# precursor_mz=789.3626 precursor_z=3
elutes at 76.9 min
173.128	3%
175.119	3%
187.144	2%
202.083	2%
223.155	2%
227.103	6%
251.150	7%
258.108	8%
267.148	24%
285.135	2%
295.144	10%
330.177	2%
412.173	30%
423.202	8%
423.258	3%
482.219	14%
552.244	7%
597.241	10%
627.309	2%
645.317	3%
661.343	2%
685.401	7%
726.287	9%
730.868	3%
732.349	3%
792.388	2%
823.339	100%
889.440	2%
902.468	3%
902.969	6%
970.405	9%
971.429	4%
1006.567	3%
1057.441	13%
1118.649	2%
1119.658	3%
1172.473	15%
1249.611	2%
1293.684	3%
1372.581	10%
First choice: FFQELSK(gg)SLDSFPEDFC(cam)R [99%]
Modifications: a diglycine remnant of ubiquitin on K7 and carbamidomethylation on C17
Elemental formula: C106H152N26O34S
Explained intensity: 79%
From protein: N-terminal kinase-like protein (Scyl1, Q9EQC5)
Location: 293-310
Protein's organism: Mus musculus
Measured neutral mass: 2365.066 Da
Residues whose order the peaks leave open: L5-K7, S8-L9, F16-C17
Explained peaks: 823.34 (y6), 412.17 (y6²⁺), 267.15 (a2), 1172.47 (y9), 482.22 (y3), 1057.44 (y8), 597.24 (y4), 295.14 (b2), 1372.58 (y11), 970.41 (y7), 726.29 (y5), 423.20 (b3), 258.11 (internal-QE), 552.24 (b4), 227.10 (internal-PE), 175.12 (y1), 330.18 (internal-SK(gg))

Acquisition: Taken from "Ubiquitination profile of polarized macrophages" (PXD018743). Material from Mus musculus was analysed. Urea lysis, DTT reduction, iodoacetamide alkylation, trypsin digestion, C18 desalting, K-ε-GG antibody enrichment (PTMScan); nanoLC on 30 cm C18 column, Q Exactive Plus data-dependent top 10, positive mode. Sample details: material: macrophages; treatment: lipopolysaccharide; extract: K-ε-GG ubiquitin remnant peptide enrichment. The proteins underwent trypsin digestion. Precursors were fragmented using HCD.